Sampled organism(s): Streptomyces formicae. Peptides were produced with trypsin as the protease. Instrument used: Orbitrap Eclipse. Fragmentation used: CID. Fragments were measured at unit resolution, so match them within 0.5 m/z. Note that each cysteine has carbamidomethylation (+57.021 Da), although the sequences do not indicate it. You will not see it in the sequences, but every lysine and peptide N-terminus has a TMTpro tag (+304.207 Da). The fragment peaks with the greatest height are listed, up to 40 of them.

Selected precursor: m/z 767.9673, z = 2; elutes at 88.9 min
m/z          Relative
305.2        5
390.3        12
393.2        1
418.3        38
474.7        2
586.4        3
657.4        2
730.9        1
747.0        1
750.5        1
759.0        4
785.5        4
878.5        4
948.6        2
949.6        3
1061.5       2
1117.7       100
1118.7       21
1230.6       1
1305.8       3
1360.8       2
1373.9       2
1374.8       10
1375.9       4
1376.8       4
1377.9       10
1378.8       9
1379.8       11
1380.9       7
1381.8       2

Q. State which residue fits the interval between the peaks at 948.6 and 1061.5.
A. Spacing 112.9 -> leucine or isoleucine (L/I), residue mass 113.1.

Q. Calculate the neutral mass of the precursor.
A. Subtract 1.00728 from the m/z and multiply the result by 2: 1533.920 Da.

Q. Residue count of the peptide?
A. Its length is 12 residues.

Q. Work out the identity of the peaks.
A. {"750.5": "y6", "878.5": "y8", "949.6": "y9", "1117.7": "y11", "418.3": "b1", "586.4": "b3", "785.5": "b6", "948.6": "b7", "1061.5": "b8", "1360.8": "b11", "390.3": "a1", "759.0": "precursor-H2O(2+)", "1118.7": "y11 isotope"}

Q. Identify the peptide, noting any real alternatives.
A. LPAAGAYLSVLR, 99%